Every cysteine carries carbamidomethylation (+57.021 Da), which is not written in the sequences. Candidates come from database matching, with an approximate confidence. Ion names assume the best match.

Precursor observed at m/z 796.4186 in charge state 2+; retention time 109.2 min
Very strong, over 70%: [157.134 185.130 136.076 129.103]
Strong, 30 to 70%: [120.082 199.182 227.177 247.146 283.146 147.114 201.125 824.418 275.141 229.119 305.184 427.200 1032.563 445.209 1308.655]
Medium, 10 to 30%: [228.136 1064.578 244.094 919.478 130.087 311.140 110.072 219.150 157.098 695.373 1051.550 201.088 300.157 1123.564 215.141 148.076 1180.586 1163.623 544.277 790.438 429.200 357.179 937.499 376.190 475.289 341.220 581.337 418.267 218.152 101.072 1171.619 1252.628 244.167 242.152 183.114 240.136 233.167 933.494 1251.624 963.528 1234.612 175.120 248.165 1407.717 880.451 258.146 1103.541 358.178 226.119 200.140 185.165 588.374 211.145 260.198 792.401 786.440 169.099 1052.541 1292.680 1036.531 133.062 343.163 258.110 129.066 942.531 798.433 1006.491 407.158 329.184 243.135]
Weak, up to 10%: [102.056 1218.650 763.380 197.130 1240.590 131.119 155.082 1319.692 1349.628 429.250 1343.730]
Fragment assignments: 147.114: y(1) +K, 218.152: y(2) +A, 305.184: y(3) +S, 418.267: y(4) +L, 581.337: y(5) +Y, 695.373: y(6) +N, 824.418: y(7) +E, 937.499: y(8) +I, 1051.550: y(9) +N, 1180.586: y(10) +E, 1251.624: y(11) +A, 1308.655: y(12) +G, 1407.717: y(13) +V, 185.130: b(2) +AI, 341.220: b(4) +VG, 129.103: y(1)-H2O, 130.087: y(1)-NH3, 200.140: y(2)-H2O, 201.125: y(2)-NH3, 1234.612: y(11)-NH3, 880.451: b(9)-NH3, 157.134: a(2), 228.136: int. VGA, 258.110: int. GAE, 357.179: int. ENI, 407.158: int. ENY, 102.056: imm. E, 136.076: imm. Y, 1252.628: y(11) isotope
Assignment: AIVGAENIENYLSAK [good]
Mods: none; Formula: C70H114N18O24; Monoisotopic mass: 1590.8253 Da; Intensity explained: 40%; Backbone bonds with an ion: 13 of 14; Protein match: Nuclear pore protein (CAALFM_C201220WA, A0A1D8PGB0); Organism: Candida albicans; Neutral mass: 1590.823 Da; Residues the ladder does not order: A1-I2

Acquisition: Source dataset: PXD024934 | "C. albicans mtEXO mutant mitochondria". Sample species: Candida albicans. Recorded for this sample: material: isolated mitochondria; extract: FASP trypsin digest. Digestion of the proteins employed trypsin. The instrument was LTQ Orbitrap Elite, and the fragmentation method was HCD.